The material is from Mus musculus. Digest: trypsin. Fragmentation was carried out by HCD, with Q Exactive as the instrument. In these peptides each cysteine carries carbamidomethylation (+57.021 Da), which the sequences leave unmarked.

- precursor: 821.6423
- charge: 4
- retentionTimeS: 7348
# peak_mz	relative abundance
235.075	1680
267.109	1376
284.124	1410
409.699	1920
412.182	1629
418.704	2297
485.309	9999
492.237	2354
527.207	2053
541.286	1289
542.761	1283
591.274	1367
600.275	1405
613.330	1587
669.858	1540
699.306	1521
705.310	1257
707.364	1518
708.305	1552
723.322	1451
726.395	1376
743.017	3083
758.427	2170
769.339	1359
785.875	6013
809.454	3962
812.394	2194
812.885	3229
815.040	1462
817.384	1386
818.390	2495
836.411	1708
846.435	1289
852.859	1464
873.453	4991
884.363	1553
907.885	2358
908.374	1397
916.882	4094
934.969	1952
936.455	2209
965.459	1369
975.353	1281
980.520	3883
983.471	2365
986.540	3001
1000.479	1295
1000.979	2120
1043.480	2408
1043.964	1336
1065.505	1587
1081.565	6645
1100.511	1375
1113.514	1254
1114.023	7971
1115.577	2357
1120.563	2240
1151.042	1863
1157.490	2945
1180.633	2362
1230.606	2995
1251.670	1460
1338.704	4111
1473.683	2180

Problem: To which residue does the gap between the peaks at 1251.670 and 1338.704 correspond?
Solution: Observed difference: 87.034. Matching residue: serine (S). Residue mass: 87.032.

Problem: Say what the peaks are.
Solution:
613.33 y5
809.45 y7
980.52 y9
1081.57 y10
541.29 y10^2
1180.63 y11
1251.67 y12
1338.70 y13
669.86 y13^2
726.40 y14^2
934.97 y17^2
1100.51 y20^2
1151.04 y21^2
267.11 b2
723.32 b6
836.41 b7
418.70 b7^2
983.47 b8
492.24 b8^2
542.76 b9^2
600.28 b10^2
708.31 b12^2
916.88 b15^2
846.44 y16-NH3^2
705.31 b6-H2O
818.39 b7-H2O
409.70 b7-H2O^2
965.46 b8-H2O
591.27 b10-H2O^2
699.31 b12-H2O^2
907.89 b15-H2O^2
908.37 b15-NH3^2
817.38 parent-NH3^4

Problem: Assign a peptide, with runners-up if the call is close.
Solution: EHGRNELFTDSECQEISAVTGNPVHESLK (prob. 99%)

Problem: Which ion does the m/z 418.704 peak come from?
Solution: At m/z 418.704: b7^2, corresponding to the first 7 residues (EHGRNEL), charge 2+.